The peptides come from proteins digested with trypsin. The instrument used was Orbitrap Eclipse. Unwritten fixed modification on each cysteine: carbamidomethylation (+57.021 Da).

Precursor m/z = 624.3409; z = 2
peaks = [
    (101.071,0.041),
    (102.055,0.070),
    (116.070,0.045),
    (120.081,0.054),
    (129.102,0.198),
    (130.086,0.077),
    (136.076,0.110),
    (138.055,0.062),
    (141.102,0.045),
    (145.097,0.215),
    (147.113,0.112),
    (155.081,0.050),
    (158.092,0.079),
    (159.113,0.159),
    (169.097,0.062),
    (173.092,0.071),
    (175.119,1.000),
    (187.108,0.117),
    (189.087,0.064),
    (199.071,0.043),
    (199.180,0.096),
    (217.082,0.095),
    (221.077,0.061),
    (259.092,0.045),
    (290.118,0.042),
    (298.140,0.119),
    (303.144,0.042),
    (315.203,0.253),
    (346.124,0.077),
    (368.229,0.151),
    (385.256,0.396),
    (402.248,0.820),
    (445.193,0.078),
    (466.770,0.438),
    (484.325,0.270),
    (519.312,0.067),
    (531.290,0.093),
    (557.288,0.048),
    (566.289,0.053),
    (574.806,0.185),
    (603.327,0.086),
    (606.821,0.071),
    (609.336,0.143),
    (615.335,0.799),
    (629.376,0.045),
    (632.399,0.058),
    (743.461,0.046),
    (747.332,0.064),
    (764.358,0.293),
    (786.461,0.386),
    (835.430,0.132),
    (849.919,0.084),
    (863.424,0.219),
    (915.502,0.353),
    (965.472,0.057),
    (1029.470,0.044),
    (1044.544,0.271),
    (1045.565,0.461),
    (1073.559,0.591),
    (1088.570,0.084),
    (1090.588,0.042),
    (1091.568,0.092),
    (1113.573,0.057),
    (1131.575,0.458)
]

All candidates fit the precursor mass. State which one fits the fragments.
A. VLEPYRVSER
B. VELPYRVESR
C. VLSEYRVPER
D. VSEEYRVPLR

D, sequence VSEEYRVPLR. Looking at matched b and y ions, we get 3 for A, 3 for B, 3 for C and 12 for D.

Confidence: confident
Peak annotations:
102.06: imm(E)
136.08: imm(Y)
158.09: y1-NH3
159.11: a2
169.10: b2-H2O
175.12: y1
187.11: b2
189.09: internal SE-CO
199.07: internal SE-H2O
217.08: internal SE
259.09: internal EE
298.14: b3-H2O
346.12: internal SEE
368.23: y3-NH3
385.26: y3
402.25: y6(2+)
445.19: b4
466.77: y7(2+)
484.33: y4
531.29: y8(2+)
566.29: y9-NH3(2+)
574.81: y9(2+)
615.34: prec-H2O(2+)
747.33: b6-NH3
764.36: b6
786.46: y6-NH3
835.43: a7
863.42: b7
915.50: y7-NH3
1044.54: y8-NH3
1045.57: a9
1073.56: b9
1131.58: y9-NH3